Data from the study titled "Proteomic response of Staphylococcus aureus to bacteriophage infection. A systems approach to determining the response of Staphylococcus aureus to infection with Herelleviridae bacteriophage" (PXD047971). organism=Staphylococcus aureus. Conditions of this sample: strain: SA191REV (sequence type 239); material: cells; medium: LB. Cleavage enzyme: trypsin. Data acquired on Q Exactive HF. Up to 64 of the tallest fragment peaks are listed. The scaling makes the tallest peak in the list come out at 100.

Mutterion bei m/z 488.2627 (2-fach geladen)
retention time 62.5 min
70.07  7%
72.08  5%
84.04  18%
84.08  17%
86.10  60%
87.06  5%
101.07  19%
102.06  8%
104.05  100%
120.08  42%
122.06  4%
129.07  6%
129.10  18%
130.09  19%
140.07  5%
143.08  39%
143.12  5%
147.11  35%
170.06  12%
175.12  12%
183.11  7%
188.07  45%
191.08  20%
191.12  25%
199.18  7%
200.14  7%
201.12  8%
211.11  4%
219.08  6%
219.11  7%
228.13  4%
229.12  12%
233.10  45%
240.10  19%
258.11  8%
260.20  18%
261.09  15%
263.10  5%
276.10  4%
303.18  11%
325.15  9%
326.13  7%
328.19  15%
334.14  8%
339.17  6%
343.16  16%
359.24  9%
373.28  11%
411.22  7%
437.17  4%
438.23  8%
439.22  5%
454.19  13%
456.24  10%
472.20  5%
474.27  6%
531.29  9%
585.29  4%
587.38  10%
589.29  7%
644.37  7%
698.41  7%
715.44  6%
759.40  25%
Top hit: MEQVDLIK
Probability correct: 0.99
Alternatives: none found
PTMs: none; Precursor mass error: +0.2 ppm; Bonds covered: 5 of 7; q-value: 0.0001; Source protein: HTH-type transcriptional regulator MgrA (mgrA, P0C1S0); Location: 76-83; Taxon: Staphylococcus aureus; Measured neutral mass: 974.511 Da; Residues whose order the peaks leave open: M1-E2, V4-D5
Peaks accounted for: 104.05: Imm-M, 86.10: Imm-L/I, 233.10: a2, 147.11: y1, 130.09: y1-NH3, 101.07: Imm-Q, 129.10: y1-H2O, 260.20: y2, 84.04: Imm-E-H2O, 84.08: Imm-K-NH3, 343.16: internal QVD, 328.19: internal VDL, 261.09: b2, 373.28: y3, 587.38: y5, 456.24: internal QVDL, 102.06: Imm-E, 698.41: y6-NH3, 715.44: y6, 472.20: internal EQVD, 72.08: Imm-V
Another precursor seems to contribute: SMGIDDALR [z=2] - 175.12: y1, 219.08: b2, 276.10: b3, 359.24: y3, 474.27: y4, 589.29: y5, 759.40: y7